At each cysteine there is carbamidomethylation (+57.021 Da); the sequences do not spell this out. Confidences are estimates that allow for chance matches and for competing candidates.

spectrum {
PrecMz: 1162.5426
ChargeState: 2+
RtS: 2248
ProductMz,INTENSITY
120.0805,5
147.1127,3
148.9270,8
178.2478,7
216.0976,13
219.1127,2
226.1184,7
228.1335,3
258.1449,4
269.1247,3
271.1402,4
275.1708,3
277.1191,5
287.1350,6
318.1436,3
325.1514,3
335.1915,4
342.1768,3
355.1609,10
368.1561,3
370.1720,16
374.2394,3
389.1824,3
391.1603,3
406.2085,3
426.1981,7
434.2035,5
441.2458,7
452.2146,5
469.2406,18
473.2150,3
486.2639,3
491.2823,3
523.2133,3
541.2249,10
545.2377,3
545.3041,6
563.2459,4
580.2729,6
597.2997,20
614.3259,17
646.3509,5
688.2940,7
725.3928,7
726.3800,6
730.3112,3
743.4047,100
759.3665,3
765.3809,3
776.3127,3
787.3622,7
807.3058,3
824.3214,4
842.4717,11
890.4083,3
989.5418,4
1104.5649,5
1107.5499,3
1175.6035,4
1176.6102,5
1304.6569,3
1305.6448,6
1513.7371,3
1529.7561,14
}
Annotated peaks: {"y1+": 147.11, "y2+": 275.17, "y3+": 374.24, "y5+": 545.30, "y6+": 646.35, "y7+": 743.40, "y8+": 842.47, "y9+": 989.54, "y10+": 1104.56, "y11+": 1175.60, "y12+": 1304.66, "y14+": 1529.76, "y14++": 765.38, "b3+": 258.14, "y7-H2O+": 725.39, "y7-NH3+": 726.38, "internal-PQ": 226.12, "internal-VQ": 228.13, "internal-GNV": 271.14, "internal-FE": 277.12, "internal-NVQ": 342.18, "internal-PQE": 355.16, "internal-PTGN": 370.17, "internal-FEN": 391.16, "internal-PQEA": 426.20, "internal-PTGNV": 469.24, "internal-PQEAD": 541.22, "internal-PTGNVQ": 597.30, "internal-PQEADF": 688.29, "immonium F": 120.08, "y11+ M+1": 1176.61}
Assignment: GVTFENM[Oxidation]PQEADFVPTGNVQK
Assignment confidence: high, 99%
Could also be: -
PTMs: oxidation on M7 | Elemental formula: C101H154N26O35S | Calculated mass: 2323.0791 Da | Precursor mass error: -3.6 ppm | Bonds covered: 13 of 20 | Source protein: Uncharacterized protein (CLI71_01770, A0A2A6EIA8) | Species: Prevotella intermedia | Observed mass: 2323.071 Da

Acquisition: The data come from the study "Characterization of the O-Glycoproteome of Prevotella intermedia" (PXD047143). The specimen is from Prevotella intermedia ATCC 25611 = DSM 20706. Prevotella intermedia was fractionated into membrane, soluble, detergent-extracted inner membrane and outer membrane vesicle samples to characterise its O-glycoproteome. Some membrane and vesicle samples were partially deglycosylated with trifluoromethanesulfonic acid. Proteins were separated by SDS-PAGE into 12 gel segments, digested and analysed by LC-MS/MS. Experimental condition: strain: ATCC 25611. Peptides were produced with trypsin as the protease. The instrument was Orbitrap Fusion Lumos.